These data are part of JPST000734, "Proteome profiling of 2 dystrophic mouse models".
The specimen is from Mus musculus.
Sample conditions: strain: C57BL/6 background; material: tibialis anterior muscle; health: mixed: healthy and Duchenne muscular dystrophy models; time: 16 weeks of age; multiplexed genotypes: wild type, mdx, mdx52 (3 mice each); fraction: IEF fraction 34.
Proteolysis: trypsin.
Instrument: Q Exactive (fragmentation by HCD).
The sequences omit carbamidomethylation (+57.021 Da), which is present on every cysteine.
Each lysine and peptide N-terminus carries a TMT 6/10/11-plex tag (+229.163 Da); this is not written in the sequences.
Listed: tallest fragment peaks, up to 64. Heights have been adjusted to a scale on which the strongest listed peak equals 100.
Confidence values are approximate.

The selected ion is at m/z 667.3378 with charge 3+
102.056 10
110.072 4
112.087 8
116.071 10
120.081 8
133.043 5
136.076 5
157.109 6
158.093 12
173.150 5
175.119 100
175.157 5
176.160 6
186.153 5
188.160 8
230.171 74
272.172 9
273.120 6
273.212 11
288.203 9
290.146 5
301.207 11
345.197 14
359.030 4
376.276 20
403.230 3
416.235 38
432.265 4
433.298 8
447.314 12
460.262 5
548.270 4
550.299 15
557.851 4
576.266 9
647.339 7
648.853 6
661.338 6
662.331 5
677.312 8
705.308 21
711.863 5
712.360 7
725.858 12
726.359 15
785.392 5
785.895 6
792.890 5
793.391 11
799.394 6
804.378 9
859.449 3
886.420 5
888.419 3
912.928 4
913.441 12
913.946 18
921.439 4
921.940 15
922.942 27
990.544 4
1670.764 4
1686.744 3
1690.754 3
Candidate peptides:
- ADCEVCKEFLDR: 0.99
Modified residues: only the fixed ones
Formula: C79[13C]8H140N20[15N]2O27S2
Mass error: +0.3 ppm
Backbone bonds with an ion: 10 of 11
From protein: Cerebral dopamine neurotrophic factor (Cdnf, Q8CC36)
Position in protein: 35-46
Organism: Mus musculus
Matched peaks:
175.119 y1
230.171 tag ion
416.235 b2
705.308 b4
913.946 b11++ isotope
726.359 b8++ isotope
550.299 y4
913.441 b11++
158.093 y1-NH3
725.858 b8++
301.207 b1
273.212 a1
102.056 imm. E
576.266 b3
804.378 b5
677.312 a4
120.081 imm. F
112.087 imm. R-NH3
647.339 internal CKE
273.120 y2-NH3
799.394 b9++
661.338 b7++
157.109 y1-H2O
792.890 y10++
290.146 y2
133.043 imm. C(cam)
548.270 a3
403.230 y3